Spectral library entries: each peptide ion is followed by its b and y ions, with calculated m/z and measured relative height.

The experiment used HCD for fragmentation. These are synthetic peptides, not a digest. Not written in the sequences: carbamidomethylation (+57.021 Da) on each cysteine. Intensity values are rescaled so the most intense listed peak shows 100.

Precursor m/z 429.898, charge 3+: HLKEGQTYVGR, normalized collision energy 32
175.1190 100 y1
232.1404 30 y2
251.1503 37 b2
331.2088 64 y3
494.2722 53 y4
595.3198 45 y5
909.4424 15 y8

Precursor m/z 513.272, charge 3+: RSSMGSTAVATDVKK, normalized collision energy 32
147.1128 7 y1
244.1404 1 b2
260.1208 4 b5²⁺
275.2078 16 y2
295.6790 4 y5²⁺
303.6368 1 b6²⁺
331.1976 10 y6²⁺
354.1607 3 b7²⁺
374.2762 14 y3
380.7318 13 y7²⁺
389.6793 8 b8²⁺
416.2504 5 y8²⁺
439.2134 4 b9²⁺
462.2129 7 b4
466.7742 2 y9²⁺
474.7320 1 b10²⁺
489.3031 10 y4
510.2902 1 y10²⁺
519.2344 21 b5
590.3508 40 y5
606.2664 20 b6
661.3879 100 y6
707.3141 39 b7
760.4564 51 y7
778.3512 79 b8
831.4935 19 y8
877.4196 11 b9
932.5411 3 y9
948.4567 2 b10
1019.5732 1 y10
1164.5314 2 b12
1263.5997 1 b13

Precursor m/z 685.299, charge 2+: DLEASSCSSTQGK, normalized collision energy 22
204.1343 32 y2
229.1183 64 b2
332.1928 11 y3
358.1609 89 b3
429.1980 46 b4
471.2033 11 y9²⁺
506.7218 12 y10²⁺
516.2300 26 b5
520.2725 14 y5
571.2432 53 y11²⁺
607.3046 28 y6
767.3352 31 y7
854.3672 60 y8
941.3993 99 y9
1012.4364 100 y10
1141.4790 41 y11

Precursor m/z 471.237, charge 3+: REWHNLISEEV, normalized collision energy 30
118.0863 36 y1
247.1288 1 y2
286.1510 2 b2
305.1483 8 b4²⁺
362.1697 100 b5²⁺
418.7117 93 b6²⁺
472.2303 2 b3
475.2538 18 b7²⁺
518.7698 13 b8²⁺
583.2911 10 b9²⁺
609.2892 12 b4
647.8124 4 b10²⁺
723.3322 10 b5
836.4162 12 b6
949.5002 9 b7
1036.5323 1 b8
1165.5748 2 b9

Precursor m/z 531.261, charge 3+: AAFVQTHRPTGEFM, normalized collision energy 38
143.0815 29 b2
150.0583 100 y1
290.1499 60 b3
297.1267 22 y2
389.2183 9 b4
456.2459 5 b8²⁺
487.7293 4 y8²⁺
517.2769 2 b5
538.2531 1 y9²⁺
555.2961 4 b10²⁺
583.8069 6 b11²⁺
602.2824 2 y10²⁺
648.3282 43 b12²⁺
651.8166 5 y11²⁺
681.2913 5 y6
721.8624 3 b13²⁺
725.3508 5 y12²⁺
755.3835 2 b7
760.8694 3 y13²⁺
837.3923 9 y7
911.4846 10 b8
974.4512 13 y8
1075.4989 22 y9
1203.5575 13 y10
1295.6492 8 b12
1302.6260 2 y11